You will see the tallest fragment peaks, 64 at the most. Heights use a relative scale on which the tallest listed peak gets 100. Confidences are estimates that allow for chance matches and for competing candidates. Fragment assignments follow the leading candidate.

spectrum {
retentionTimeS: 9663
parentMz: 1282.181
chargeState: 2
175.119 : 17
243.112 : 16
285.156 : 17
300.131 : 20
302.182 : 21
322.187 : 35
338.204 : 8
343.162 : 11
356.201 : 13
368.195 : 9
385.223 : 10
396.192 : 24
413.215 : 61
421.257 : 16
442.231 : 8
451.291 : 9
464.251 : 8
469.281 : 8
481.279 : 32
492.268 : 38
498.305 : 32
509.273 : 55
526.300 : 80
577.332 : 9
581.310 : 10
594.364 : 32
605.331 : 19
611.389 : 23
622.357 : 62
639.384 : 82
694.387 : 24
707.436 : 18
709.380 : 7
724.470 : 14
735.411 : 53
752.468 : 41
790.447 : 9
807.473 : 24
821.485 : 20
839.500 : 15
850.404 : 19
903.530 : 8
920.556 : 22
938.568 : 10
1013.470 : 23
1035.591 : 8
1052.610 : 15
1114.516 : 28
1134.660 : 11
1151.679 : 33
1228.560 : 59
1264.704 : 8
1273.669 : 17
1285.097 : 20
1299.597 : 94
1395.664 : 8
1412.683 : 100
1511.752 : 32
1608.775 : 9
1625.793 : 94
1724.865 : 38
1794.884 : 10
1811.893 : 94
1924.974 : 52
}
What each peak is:
175.119	y1 +R
322.187	y2 +F
421.257	y3 +V
850.404	y7
1013.470	y8 +Y
1114.516	y9 +T
1228.560	y10 +N
1299.597	y11 +A
1412.683	y12 +L
1511.752	y13 +V
1625.793	y14 +N
1724.865	y15 +V
1811.893	y16 +S
1924.974	y17 +L
285.156	b3 +LGN
413.215	b4 +Q
526.300	b5 +L
639.384	b6 +L
752.468	b7 +L
839.500	b8 +S
938.568	b9 +V
1052.610	b10 +N
1151.679	b11 +V
1395.664	y12-NH3
1608.775	y14-NH3
396.192	b4-NH3
509.273	b5-NH3
622.357	b6-NH3
821.485	b8-H2O
920.556	b9-H2O
1035.591	b10-NH3
1134.660	b11-NH3
498.305	a5
611.389	a6
724.470	a7
1273.669	parent-NH3++
300.131	GNQ internal
Call: LGNQLLLSVNVLANTYDNEAVFR, 0.99
Mods: none
Chemical formula: C114H183N31O36
Calculated monoisotopic mass: 2562.3442 Da
Intensity explained: 76%
Bonds covered: 17 of 22
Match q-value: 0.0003
Source protein: GLOBIN domain-containing protein (HPBE_LOCUS8958, A0A183FNA3)
Location: 85-107
Organism: Heligmosomoides polygyrus
Observed mass: 2562.347 Da
Residues the ladder does not order: L1-N3, D17-A20

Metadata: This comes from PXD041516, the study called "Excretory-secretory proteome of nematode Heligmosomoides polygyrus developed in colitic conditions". Organism of origin: Heligmosomoides polygyrus bakeri. The sample: material: excretory-secretory products; time: L4 stage (6 days post infection). Enzyme used for proteolysis: trypsin. Instrument | LTQ Orbitrap Elite.